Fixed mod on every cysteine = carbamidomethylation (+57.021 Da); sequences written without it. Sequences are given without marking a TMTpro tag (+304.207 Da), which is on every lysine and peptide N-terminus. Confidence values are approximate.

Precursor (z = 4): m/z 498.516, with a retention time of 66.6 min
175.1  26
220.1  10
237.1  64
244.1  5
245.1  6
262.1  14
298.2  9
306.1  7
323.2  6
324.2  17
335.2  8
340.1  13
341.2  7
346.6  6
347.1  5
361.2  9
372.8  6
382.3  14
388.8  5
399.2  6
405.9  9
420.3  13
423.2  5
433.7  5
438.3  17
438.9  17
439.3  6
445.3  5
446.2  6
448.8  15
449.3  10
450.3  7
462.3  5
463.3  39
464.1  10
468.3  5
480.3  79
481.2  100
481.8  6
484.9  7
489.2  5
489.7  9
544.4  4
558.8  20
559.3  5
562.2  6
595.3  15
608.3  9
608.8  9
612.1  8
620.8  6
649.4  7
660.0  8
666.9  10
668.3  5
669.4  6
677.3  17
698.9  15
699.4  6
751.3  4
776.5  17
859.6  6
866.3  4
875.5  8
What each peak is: 175.1 y1, 361.2 y3, 595.3 y5, 298.2 y5++, 433.7 y8++, 335.2 y9+++, 558.8 y10++, 608.3 y11++, 405.9 y11+++, 677.3 b3, 776.5 b4, 875.5 b5, 620.8 b8++, 698.9 b10++, 480.3 y4-H2O, 463.3 a1
Proposed peptides:
* WGEVVLHDGVPHGER 0.99
Mods: only the fixed ones
Formula: C83[13C]7H136N24[15N]2O25
Cleavages seen: 9 of 14
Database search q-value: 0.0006
Neutral mass: 1990.035 Da

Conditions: Organism: Streptomyces formicae. Sample details: material: whole-cell biomass; medium: SFM agar; time: 5 days growth. Enzyme used for proteolysis: trypsin. The fragmentation method was CID, and the measurements were made on Orbitrap Eclipse. MS2 resolution: low (0.5 m/z tolerance).